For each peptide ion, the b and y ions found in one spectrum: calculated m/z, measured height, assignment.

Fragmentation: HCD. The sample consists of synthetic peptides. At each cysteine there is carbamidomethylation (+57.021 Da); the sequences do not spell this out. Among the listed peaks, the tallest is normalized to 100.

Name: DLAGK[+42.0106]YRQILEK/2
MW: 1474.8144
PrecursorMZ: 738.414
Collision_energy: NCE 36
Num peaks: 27
147.113 56 y1
229.118 100 b2
276.155 36 y2
300.155 19 b3
357.177 5 b4
389.239 29 y3
423.727 3 b7++
487.756 11 b8++
502.324 6 y4
527.282 9 b5
544.298 6 b9++
560.330 3 y8++
588.840 17 y9++
624.359 36 y10++
630.382 3 y5
680.901 15 y11++
690.346 2 b6
786.483 14 y6
846.447 26 b7
949.547 35 y7
974.505 53 b8
1087.589 45 b9
1119.652 27 y8
1176.674 73 y9
1200.674 38 b10
1247.711 66 y10
1329.716 30 b11

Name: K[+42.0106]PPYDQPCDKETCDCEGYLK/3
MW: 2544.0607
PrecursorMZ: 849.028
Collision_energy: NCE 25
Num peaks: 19
147.113 2 y1
268.166 13 b2
528.282 3 b4
643.309 5 b5
700.811 3 b11++
701.802 3 y11++
769.355 2 y6
771.367 6 b6
887.858 7 y14++
888.864 5 b14++
951.887 3 y15++
1009.400 8 y16++
1044.412 3 y8
1090.932 2 y17++
1139.458 100 y18++
1143.478 2 b9
1145.460 5 y9
1187.985 14 y19++
1274.503 2 y10

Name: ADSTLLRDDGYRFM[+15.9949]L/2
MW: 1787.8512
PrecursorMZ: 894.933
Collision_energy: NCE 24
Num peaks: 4
801.901 100 y13++
802.392 60 y6
872.447 10 b8
987.474 20 b9

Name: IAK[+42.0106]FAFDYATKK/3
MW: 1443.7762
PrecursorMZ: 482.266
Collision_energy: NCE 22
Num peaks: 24
147.113 4 y1
185.128 17 b2
275.208 2 y2
305.682 17 y5++
355.234 16 b3
360.708 1 b6++
363.195 7 y6++
376.255 6 y3
418.221 3 b7++
436.729 7 y7++
447.293 15 y4
472.248 6 y8++
502.302 6 b4
545.782 29 y9++
573.340 17 b5
610.356 15 y5
630.835 72 y10++
666.353 100 y11++
720.408 3 b6
725.383 13 y6
835.435 10 b7
872.451 5 y7
943.488 4 y8
1090.557 5 y9

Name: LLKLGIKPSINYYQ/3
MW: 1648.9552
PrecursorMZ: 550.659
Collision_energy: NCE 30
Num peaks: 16
147.076 100 y1
227.175 11 b2
310.140 18 y2
355.270 5 b3
468.354 12 b4
525.376 5 b5
532.366 1 b10++
589.387 20 b11++
638.460 14 b6
670.919 23 b12++
752.450 10 b13++
766.555 2 b7
950.640 2 b9
1063.724 2 b10
1177.767 3 b11
1340.830 4 b12

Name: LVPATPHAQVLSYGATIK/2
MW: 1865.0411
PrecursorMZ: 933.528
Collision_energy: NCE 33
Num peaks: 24
147.113 12 y1
213.160 11 b2
260.197 12 y2
361.245 8 y3
381.250 1 b4
432.282 4 y4
482.297 1 b5
489.303 8 y5
644.356 26 y12++
652.366 9 y6
692.883 67 y13++
739.398 16 y7
743.407 10 y14++
827.452 100 y16++
852.483 17 y8
876.986 6 y17++
915.505 12 b9
951.551 12 y9
1079.609 22 y10
1150.647 29 y11
1287.706 12 y12
1384.758 41 y13
1485.806 2 y14
1653.896 7 y16

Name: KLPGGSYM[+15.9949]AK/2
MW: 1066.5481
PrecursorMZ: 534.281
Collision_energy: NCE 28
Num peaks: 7
242.186 31 b2
413.692 100 y8++
470.234 12 y9++
672.302 1 y6
729.324 4 y7
826.376 76 y8
939.460 6 y9

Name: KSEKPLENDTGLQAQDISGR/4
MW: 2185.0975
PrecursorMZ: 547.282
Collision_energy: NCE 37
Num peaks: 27
173.092 1 b3++
175.119 8 y1
216.134 2 b2
232.140 7 y2
319.172 34 y3
338.175 1 y6++
345.177 6 b3
432.257 49 y4
463.751 1 b8++
473.272 9 b4
521.264 4 b9++
547.283 100 y5
571.788 3 b10++
600.299 29 b11++
656.841 10 b12++
675.342 26 y6
683.409 2 b6
720.870 3 b13++
746.379 30 y7
756.389 1 b14++
812.451 4 b7
857.424 6 y16++
874.438 3 y8
926.494 2 b8
1041.521 3 b9
1199.590 9 b11
1312.674 3 b12

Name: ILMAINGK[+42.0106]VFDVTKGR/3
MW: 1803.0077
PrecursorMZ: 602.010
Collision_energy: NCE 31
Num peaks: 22
175.119 7 y1
227.175 66 b2
232.140 14 y2
358.216 15 b3
360.235 8 y3
429.253 11 b4
461.283 21 y4
546.314 11 y9++
560.352 25 y5
574.825 23 y10++
631.846 72 y11++
675.378 30 y6
688.388 52 y12++
723.907 64 y13++
789.427 100 y14++
822.447 74 y7
845.969 23 y15++
921.515 59 y8
1091.621 11 y9
1148.642 39 y10
1262.685 33 y11
1375.769 2 y12

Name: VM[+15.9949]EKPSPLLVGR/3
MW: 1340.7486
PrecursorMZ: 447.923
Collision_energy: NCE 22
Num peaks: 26
166.108 2 y3++
175.119 2 y1
222.650 11 y4++
232.140 19 y2
247.111 12 b2
301.154 2 b5++
327.719 39 y6++
331.209 65 y3
344.670 6 b6++
376.154 4 b3
393.197 39 b7++
419.761 5 y8++
444.293 100 y4
449.739 55 b8++
483.808 5 y9++
504.249 2 b4
506.281 22 b9++
548.330 30 y10++
555.815 3 b10++
557.377 18 y5
621.847 54 y11++
654.430 8 y6
688.333 12 b6
838.515 8 y8
898.470 12 b8
1011.554 2 b9

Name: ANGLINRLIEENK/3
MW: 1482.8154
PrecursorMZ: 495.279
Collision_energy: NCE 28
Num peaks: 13
147.113 6 y1
186.087 11 b2
243.109 8 b3
261.156 11 y2
390.198 3 y3
451.259 1 y7++
508.280 27 y8++
519.241 10 y4
564.822 100 y9++
621.364 12 y10++
632.325 4 y5
649.875 80 y11++
706.896 17 y12++

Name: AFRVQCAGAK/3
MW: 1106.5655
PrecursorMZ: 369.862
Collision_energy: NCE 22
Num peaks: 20
147.113 7 y1
188.111 2 b3++
218.150 3 y2
219.113 5 b2
253.623 2 y5++
275.171 16 y3
301.674 7 b5++
346.208 16 y4
375.214 3 b3
381.689 5 b6++
417.208 1 b7++
445.237 67 y8++
474.282 5 b4
506.239 22 y5
518.771 100 y9++
602.341 9 b5
634.298 3 y6
733.366 2 y7
762.372 2 b6
890.430 2 b8

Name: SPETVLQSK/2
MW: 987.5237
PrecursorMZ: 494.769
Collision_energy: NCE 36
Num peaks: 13
147.113 20 y1
185.092 72 b2
234.145 64 y2
314.135 22 b3
362.203 42 y3
415.182 8 b4
451.253 42 y8++
475.287 78 y4
514.251 4 b5
574.356 37 y5
675.404 100 y6
804.446 80 y7
901.499 4 y8